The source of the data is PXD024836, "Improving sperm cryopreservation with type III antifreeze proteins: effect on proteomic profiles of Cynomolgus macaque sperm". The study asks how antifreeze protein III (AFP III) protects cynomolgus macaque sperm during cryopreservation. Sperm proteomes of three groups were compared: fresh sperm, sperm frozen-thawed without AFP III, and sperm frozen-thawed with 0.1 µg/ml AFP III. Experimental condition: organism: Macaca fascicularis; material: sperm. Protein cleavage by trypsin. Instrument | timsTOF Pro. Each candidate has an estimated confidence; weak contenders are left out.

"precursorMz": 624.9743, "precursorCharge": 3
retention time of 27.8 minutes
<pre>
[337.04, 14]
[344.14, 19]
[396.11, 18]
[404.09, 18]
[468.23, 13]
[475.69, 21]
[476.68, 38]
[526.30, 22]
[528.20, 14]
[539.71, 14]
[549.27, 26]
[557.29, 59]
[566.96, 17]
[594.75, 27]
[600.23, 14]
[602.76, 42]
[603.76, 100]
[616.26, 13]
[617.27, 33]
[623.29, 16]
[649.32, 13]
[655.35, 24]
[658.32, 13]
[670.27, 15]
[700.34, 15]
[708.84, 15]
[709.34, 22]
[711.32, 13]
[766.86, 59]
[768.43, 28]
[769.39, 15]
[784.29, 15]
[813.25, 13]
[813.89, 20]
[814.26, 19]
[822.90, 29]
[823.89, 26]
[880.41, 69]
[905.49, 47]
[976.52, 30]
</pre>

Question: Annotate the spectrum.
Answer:
DLD internal: 344.14
y4: 526.30
y11-H2O(2+): 649.32
y5: 655.35
y11(2+): 658.32
y12-NH3(2+): 700.34
y12(2+): 708.84
y12(2+) 13C: 709.34
y6: 768.43
y14-H2O(2+): 813.89
y14(2+): 822.90
y15(2+): 880.41
y7: 905.49
y8: 976.52

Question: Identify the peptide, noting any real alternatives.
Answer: IDLDTSDHAHLEHITR
Confidence: 0.99
Other possibilities: none close

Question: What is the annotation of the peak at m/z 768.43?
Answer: You are looking at y6 at m/z 768.43, which corresponds to the last 6 residues (LEHITR), charge 1+.